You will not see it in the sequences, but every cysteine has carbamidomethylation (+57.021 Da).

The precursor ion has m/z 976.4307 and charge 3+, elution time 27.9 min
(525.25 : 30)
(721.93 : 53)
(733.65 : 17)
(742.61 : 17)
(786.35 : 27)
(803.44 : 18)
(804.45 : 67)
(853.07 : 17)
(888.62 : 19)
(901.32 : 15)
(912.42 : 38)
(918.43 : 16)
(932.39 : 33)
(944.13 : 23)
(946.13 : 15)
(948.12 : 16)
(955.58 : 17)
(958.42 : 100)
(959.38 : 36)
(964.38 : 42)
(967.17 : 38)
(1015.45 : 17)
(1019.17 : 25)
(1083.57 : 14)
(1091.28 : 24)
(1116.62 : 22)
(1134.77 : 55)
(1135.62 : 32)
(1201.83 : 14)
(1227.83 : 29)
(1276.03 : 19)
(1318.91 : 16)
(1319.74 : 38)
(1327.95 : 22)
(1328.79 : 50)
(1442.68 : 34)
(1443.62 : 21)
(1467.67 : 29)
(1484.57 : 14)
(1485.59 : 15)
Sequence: ADGTWSGSSPHCIEPTQTSCENPGVPR
Estimated confidence: very likely
Modified residues: only the fixed ones
Molecular formula: C120H183N37O45S2
Calculated monoisotopic mass: 2926.2610 Da
Explained intensity: 35%
Bonds covered: 6 of 26
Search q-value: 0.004
Precursor neutral mass: 2926.270 Da
Cleavage: one end was not made by the enzyme
Residues whose order the peaks leave open: A1-I13, P15-Q17, S19-N22, P23-V25, P26-R27
Peaks accounted for: 525.25 (y5), 1015.45 (y9), 1116.62 (y10 +T), 1442.68 (y13 +PTQ), 721.93 (y13++), 786.35 (y14++ +E), 1485.59 (b14), 1201.83 (b22++), 1328.79 (b25++ +PGV), 1467.67 (b14-H2O), 948.12 (b18-H2O++), 1319.74 (b25-H2O++), 918.43 (a10), 1083.57 (y19++ or b11), 1443.62 (y13 isotope)

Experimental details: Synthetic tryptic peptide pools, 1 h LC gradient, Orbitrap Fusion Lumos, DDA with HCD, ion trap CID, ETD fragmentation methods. Sample conditions: run type: standard; material: synthetic tryptic peptide pool. Note that fragmentation was by CID. Fragment masses are of low resolution, good to about 0.5 m/z. No biological sample was used; the peptides were synthesised.